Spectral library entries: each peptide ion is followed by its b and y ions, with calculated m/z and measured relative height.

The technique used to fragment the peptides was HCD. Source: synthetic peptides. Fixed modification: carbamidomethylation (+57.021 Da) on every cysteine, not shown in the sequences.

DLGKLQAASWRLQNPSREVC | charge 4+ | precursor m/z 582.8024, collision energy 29
179.048: 18 y1
229.118: 20 b2
328.192: 2 b6 2+
363.711: 4 b7 2+
374.176: 14 y6 2+
527.319: 1 b5
563.261: 2 y4
629.820: 3 y10 2+
641.350: 2 b17 3+
650.293: 3 y5
655.377: 4 b6
670.378: 2 b12 2+
681.690: 3 y17 3+
684.364: 3 b18 3+
700.697: 100 y18 3+
717.387: 4 b19 3+
722.859: 12 y11 2+
726.414: 7 b7
734.407: 3 b13 2+
738.392: 2 y19 3+
747.345: 13 y6
766.375: 44 y12 2+
791.428: 3 b14 2+
797.452: 1 b8
801.894: 19 y13 2+
837.412: 19 y14 2+
861.388: 2 y7
901.442: 12 y15 2+
957.984: 12 y16 2+

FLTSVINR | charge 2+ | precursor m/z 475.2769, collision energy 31
175.119: 5 y1
261.160: 14 b2
289.162: 4 y2
362.207: 2 b3
402.246: 14 y3
501.314: 11 y4
588.346: 27 y5
689.394: 100 y6
802.478: 9 y7

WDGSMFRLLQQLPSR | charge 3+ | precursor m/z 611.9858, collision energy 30
175.119: 4 y1
180.106: 2 y3 2+
302.114: 7 b2
359.204: 17 y3
472.288: 6 y4
555.841: 4 y9 2+
600.346: 11 y5
617.805: 1 b10 2+
629.375: 14 y10 2+
694.895: 13 y11 2+
728.405: 9 y6
738.411: 14 y12 2+
766.922: 100 y13 2+
824.435: 75 y14 2+
841.489: 2 y7
954.573: 3 y8

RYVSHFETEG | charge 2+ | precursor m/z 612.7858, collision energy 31
205.082: 4 y2
306.130: 15 y3
320.172: 2 b2
322.169: 36 b5 2+
360.153: 3 y6 2+
395.703: 32 b6 2+
419.240: 8 b3
435.172: 3 y4
460.225: 100 b7 2+
506.272: 10 b4
510.749: 49 b8 2+
575.270: 32 b9 2+
582.241: 3 y5
643.331: 55 b5
719.299: 2 y6
790.399: 19 b6
806.332: 2 y7
919.442: 21 b7
1020.490: 2 b8

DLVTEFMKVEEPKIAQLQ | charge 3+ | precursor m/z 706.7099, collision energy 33
147.076: 82 y1
229.118: 100 b2
260.160: 29 y2
328.187: 21 b3
388.219: 3 y3
429.234: 8 b4
532.278: 2 b9 2+
558.277: 3 b5
641.872: 3 y11 2+
705.345: 5 b6
707.392: 6 y12 2+
780.926: 3 y13 2+
797.488: 19 y7
836.386: 3 b7
845.448: 2 y14 2+
895.971: 16 y15 2+
926.531: 5 y8
945.506: 8 y16 2+
964.481: 3 b8
1055.573: 8 y9
1063.549: 5 b9
1154.642: 8 y10
1192.592: 3 b10
1282.737: 2 y11
1321.634: 3 b11

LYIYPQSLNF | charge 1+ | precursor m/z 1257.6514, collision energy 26
277.155: 5 b2
390.239: 9 b3
480.245: 1 y4
553.302: 4 b4
650.355: 2 b5
705.357: 100 y6
778.413: 5 b6
865.445: 7 b7
868.420: 27 y7
978.529: 11 b8
981.504: 3 y8
1092.572: 5 b9